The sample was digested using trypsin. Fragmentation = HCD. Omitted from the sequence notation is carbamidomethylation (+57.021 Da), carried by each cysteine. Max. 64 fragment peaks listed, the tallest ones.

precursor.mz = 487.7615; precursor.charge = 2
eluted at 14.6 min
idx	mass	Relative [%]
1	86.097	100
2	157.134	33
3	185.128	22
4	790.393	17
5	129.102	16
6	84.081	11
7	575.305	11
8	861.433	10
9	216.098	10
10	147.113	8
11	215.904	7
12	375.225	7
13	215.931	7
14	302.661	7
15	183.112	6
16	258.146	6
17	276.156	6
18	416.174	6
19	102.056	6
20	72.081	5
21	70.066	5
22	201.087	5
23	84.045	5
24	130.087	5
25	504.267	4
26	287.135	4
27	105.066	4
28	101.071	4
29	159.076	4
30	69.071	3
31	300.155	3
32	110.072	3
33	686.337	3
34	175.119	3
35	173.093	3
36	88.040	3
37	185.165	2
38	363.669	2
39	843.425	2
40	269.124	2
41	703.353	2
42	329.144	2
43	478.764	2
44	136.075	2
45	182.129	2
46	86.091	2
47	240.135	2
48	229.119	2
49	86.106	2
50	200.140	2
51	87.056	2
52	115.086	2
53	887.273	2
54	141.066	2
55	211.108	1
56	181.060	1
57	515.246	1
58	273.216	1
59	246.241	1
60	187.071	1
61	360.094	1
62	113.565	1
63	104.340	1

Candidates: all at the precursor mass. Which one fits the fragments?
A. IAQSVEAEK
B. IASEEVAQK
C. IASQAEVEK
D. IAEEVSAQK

IASQAEVEK, candidate C.

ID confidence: 99%
Peak identities: 72.081 immonium V, 84.045 immonium E-H2O, 84.081 immonium K-NH3, 86.097 immonium L/I, 101.071 immonium Q, 102.056 immonium E, 129.102 y1-H2O, 130.087 y1-NH3, 141.066 int(AS-H2O), 147.113 y1, 157.134 a2, 159.076 int(AS), 173.093 int(AE-CO), 185.128 b2, 201.087 int(AE), 211.108 int(EV-H2O), 216.098 int(SQ), 229.119 int(EV), 258.146 y2-H2O, 269.124 int(ASQ-H2O), 276.156 y2, 287.135 int(ASQ), 300.155 int(AEV), 329.144 int(QAE), 375.225 y3, 478.764 parent-H2O^2, 504.267 y4, 575.305 y5, 686.337 y6-NH3, 703.353 y6, 790.393 y7, 843.425 y8-H2O, 861.433 y8